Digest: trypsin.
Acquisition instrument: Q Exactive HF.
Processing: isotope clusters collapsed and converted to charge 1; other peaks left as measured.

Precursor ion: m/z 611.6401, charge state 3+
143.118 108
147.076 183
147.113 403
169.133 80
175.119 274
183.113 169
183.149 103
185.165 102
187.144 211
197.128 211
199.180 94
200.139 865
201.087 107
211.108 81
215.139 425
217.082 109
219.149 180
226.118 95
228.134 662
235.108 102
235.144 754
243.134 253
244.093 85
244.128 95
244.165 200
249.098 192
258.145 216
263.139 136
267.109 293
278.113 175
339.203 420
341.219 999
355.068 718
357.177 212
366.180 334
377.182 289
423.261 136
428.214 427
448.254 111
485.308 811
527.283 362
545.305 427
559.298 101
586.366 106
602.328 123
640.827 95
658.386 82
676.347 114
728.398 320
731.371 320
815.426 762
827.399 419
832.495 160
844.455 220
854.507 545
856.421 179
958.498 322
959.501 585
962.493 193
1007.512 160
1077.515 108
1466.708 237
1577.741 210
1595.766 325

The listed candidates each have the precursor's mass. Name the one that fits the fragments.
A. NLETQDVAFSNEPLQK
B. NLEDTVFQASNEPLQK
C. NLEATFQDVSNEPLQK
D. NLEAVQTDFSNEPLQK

D, that is, NLEAVQTDFSNEPLQK. Matches (b and y ions) = 7 for A, 6 for B, 7 for C and 10 for D.

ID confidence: confident, 99%
Marked peaks: 147.11 is y1+, 200.14 is a2+, 211.11 is b2-NH3+, 228.13 is b2+, 258.15 is y2-NH3+, 339.20 is internal PLQ, 357.18 is b3+, 428.21 is b4+, 485.31 is y4+, 527.28 is b5+, 728.40 is y6+, 815.43 is y7+, 962.49 is y8+, 1077.52 is y9+